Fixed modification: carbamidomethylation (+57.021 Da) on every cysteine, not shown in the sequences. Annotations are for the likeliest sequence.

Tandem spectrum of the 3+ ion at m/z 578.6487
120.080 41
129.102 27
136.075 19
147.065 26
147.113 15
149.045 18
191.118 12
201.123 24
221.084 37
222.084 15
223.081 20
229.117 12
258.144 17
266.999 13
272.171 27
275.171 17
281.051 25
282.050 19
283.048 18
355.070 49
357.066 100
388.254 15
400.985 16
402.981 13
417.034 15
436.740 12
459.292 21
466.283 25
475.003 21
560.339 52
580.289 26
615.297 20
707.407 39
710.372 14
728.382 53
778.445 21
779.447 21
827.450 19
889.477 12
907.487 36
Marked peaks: 147.113 = y1, 275.171 = y2, 388.254 = y3, 459.292 = y4, 560.339 = y5, 707.407 = y6, 778.445 = y7, 907.487 = y8, 615.297 = b5, 728.382 = b6, 827.450 = b7, 129.102 = y1-H2O, 258.144 = y2-NH3, 889.477 = y8-H2O, 710.372 = b6-H2O, 120.080 = imm(F), 779.447 = y7 iso1
Best hit: IKDEELVEAFTALQK
Probability: 50%
Runners-up: LKDEELVEAFTALQK [50%]
The I/L forms fit the peaks equally well.

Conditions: Recorded for this sample: material: biological traces on historical clothing; extract: SDS-PAGE single band, trypsin digest. The enzyme used for digestion was trypsin. Tandem mass spectra were obtained on Orbitrap Astral.